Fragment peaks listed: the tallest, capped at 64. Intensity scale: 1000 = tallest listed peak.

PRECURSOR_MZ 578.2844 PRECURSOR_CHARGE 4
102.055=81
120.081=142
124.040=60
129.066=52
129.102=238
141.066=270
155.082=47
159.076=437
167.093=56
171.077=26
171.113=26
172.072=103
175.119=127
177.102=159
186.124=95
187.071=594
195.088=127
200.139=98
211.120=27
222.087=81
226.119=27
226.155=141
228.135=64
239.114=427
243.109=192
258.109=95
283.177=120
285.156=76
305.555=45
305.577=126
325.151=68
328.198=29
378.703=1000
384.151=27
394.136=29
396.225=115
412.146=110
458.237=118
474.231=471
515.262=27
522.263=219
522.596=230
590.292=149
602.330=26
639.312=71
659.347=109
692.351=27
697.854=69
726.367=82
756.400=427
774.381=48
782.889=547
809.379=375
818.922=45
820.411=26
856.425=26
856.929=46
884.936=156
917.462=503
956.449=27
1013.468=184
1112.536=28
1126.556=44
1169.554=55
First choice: GEAGNIGFP(+15.99)GPKGPSGDPGKP(+15.99)GER
Probability correct: 0.75
Neutral mass: 2309.108 Da
Labelled peaks:
378.703: y7 2+
187.071: b2
782.889: y16 2+
474.231: y4
159.076: a2
756.400: y7
522.596: y16 3+ M+1
522.263: y16 3+
243.109: int. AGN
1013.468: b11
884.936: y18 2+
590.292: y18 3+
120.081: immonium F
226.155: int. PK
175.119: y1
283.177: int. GPK
396.225: int. P(+15.99)GPK
412.146: b5-NH3
659.347: y6
172.072: int. GN
200.139: int. NI-CO
186.124: int. KG
258.109: b3
726.367: y15 2+
102.055: immonium E
285.156: int. GNI
639.312: b14-H2O 2+
697.854: y14 2+
228.135: int. NI
1169.554: y12
129.066: int. AG
774.381: y16-NH3 2+
155.082: int. GP
856.929: y17 2+ M+1
1112.536: y11
602.330: y5
171.077: int. P(+15.99)G
171.113: int. IG
856.425: y17 2+

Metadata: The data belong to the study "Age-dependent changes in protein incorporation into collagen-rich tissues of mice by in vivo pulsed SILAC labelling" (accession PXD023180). Sample origin: Mus musculus. Sample conditions: treatment: pulsed SILAC heavy lysine diet. Digest: trypsin. The fragmentation method was HCD.